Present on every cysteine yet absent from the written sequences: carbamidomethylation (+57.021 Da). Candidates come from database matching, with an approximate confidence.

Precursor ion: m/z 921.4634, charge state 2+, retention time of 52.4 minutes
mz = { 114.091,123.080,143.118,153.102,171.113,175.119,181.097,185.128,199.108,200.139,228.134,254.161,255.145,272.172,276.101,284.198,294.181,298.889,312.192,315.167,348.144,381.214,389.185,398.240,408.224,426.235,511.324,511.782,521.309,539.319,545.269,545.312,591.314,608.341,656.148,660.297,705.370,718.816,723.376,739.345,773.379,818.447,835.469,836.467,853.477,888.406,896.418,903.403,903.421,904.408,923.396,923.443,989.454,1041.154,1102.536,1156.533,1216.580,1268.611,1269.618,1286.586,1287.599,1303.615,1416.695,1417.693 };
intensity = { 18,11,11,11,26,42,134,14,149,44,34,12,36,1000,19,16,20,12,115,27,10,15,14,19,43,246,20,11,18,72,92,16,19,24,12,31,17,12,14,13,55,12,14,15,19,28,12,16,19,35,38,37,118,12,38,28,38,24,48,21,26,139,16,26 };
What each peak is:
175.119 y1 +R
272.172 y2 +P
545.269 y5 +GTD
660.297 y6 +D
773.379 y7 +I
888.406 y8 +D
989.454 y9 +T
1102.536 y10 +I
1216.580 y11 +N
1303.615 y12 +S
1416.695 y13 +I
199.108 b2 +(+42.01)-VG
312.192 b3 +L
426.235 b4 +N
539.319 b5 +I
853.477 b8 +SNI
254.161 y2-H2O
255.145 y2-NH3
1286.586 y12-NH3
181.097 b2-H2O
294.181 b3-H2O
408.224 b4-H2O
521.309 b5-H2O
608.341 b6-H2O
835.469 b8-H2O
114.091 a1
171.113 a2
284.198 a3
398.240 a4
511.324 a5
200.139 int(LN-CO)
228.134 int(LN)
315.167 int(NIS)
1287.599 y12-NH3 isotope
1417.693 y13 isotope
Leading candidate: (+42.01)-VGLNISNITDIDGTDPR, probability 0.75; another sequence or form, probability 0.25
Precursor neutral mass: 1840.912 Da

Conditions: Source species: Prevotella intermedia ATCC 25611 = DSM 20706. The sample: strain: ATCC 25611. enzyme=trypsin. The instrument in this experiment was Orbitrap Fusion Lumos.